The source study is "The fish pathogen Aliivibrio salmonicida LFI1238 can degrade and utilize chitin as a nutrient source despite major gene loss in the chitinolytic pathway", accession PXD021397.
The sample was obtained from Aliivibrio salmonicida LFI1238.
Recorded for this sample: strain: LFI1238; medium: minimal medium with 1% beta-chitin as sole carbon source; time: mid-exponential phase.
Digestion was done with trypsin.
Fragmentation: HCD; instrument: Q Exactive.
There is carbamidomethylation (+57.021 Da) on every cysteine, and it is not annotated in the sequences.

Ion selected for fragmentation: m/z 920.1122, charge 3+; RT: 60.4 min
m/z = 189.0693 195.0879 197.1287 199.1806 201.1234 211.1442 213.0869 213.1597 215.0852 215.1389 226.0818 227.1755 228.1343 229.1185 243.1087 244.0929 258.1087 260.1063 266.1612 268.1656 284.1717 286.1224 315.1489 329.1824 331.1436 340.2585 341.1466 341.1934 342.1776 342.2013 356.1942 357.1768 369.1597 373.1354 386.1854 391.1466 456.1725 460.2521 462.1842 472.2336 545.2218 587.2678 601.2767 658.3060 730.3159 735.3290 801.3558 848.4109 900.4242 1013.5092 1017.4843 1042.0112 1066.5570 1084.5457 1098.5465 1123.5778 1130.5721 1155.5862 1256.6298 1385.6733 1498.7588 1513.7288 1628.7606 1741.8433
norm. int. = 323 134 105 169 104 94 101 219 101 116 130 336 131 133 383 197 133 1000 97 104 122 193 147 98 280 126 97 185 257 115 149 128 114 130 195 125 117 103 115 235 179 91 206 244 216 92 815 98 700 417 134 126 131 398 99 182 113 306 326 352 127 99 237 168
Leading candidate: MGAMATINQVIDQETAALVAEEMGHK
ID confidence: 99%
Modified residues: none
Error: +0.4 ppm
Explained intensity: 77%
Bond coverage: 21 of 25
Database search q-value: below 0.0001
Precursor neutral mass: 2757.315 Da
Fragment assignments: [(189.0693, "b2"), (195.0879, "GH internal"), (197.1287, "TI-H2O internal"), (201.1234, "ID-CO internal"), (213.1597, "VI internal"), (215.1389, "TI internal"), (228.1343, "IN internal"), (229.1185, "ID internal"), (243.1087, "NQ internal"), (244.0929, "DQ internal"), (258.1087, "QE internal"), (260.1063, "b3"), (266.1612, "y2-H2O"), (284.1717, "y2"), (329.1824, "TIN internal"), (331.1436, "GAMA internal"), (341.1934, "y3"), (342.1776, "NQV internal"), (356.1942, "INQ internal"), (357.1768, "IDQ internal"), (373.1354, "b4-H2O"), (391.1466, "b4"), (462.1842, "b5"), (472.2336, "y4"), (545.2218, "b6-H2O"), (601.2767, "y5"), (658.3060, "b7-H2O"), (730.3159, "y6"), (801.3558, "y7"), (900.4242, "y8"), (1013.5092, "y9"), (1017.4843, "b10"), (1042.0112, "y19(2+)"), (1084.5457, "y10"), (1098.5465, "y20(2+)"), (1130.5721, "b11"), (1155.5862, "y11"), (1256.6298, "y12"), (1385.6733, "y13"), (1513.7288, "y14"), (1628.7606, "y15"), (1741.8433, "y16")]